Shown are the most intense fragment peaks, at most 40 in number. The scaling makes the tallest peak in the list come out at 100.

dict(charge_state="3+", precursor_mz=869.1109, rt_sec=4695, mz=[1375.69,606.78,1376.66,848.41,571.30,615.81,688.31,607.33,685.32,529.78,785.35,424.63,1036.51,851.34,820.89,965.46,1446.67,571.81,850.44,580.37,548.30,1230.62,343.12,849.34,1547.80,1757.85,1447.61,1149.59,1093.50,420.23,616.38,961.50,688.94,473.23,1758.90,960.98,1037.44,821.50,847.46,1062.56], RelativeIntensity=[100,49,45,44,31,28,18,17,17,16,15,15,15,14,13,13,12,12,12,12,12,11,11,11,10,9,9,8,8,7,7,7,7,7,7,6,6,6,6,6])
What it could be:
#1 (+304.21)-DGAHYPLTAPELADAQETFVR: 99%
Modifications: a TMTpro tag on the N-terminus; Monoisotopic mass: 2604.3145 Da; Cleavages seen: 12 of 20; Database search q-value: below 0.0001; From protein: Methionine synthase (metH, A0ABY3WND3); Organism: Streptomyces formicae; Measured neutral mass: 2604.311 Da; Residues the ladder does not order: G2-A3, P10-E11, A15-R21
Assigned peaks: 850.44 = y7, 965.46 = y8, 1036.51 = y9, 1149.59 = y10, 1375.69 = y12, 688.31 = y12 2+, 1446.67 = y13, 1547.80 = y14, 1757.85 = y16, 960.98 = y17 2+, 420.23 = b1, 548.30 = b3, 685.32 = b4, 343.12 = b4 2+, 848.41 = b5, 424.63 = b5 2+, 473.23 = b6 2+, 529.78 = b7 2+, 580.37 = b8 2+, 1230.62 = b9, 615.81 = b9 2+, 785.35 = b12 2+, 820.89 = b13 2+, 571.30 = b8-H2O 2+, 606.78 = b9-H2O 2+, 849.34 = b5 13C, 1037.44 = y9 13C, 1376.66 = y12 13C, 1447.61 = y13 13C, 1758.90 = y16 13C

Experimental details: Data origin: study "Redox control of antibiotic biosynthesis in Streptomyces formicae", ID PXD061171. The sample analysed here came from Streptomyces formicae. Experimental condition: material: whole-cell biomass; medium: SFM agar; time: 5 days growth. Peptides were produced with trypsin as the protease. The measurements used Orbitrap Eclipse as the mass spectrometer and CID for fragmentation. MS2 resolution: low (0.5 m/z tolerance).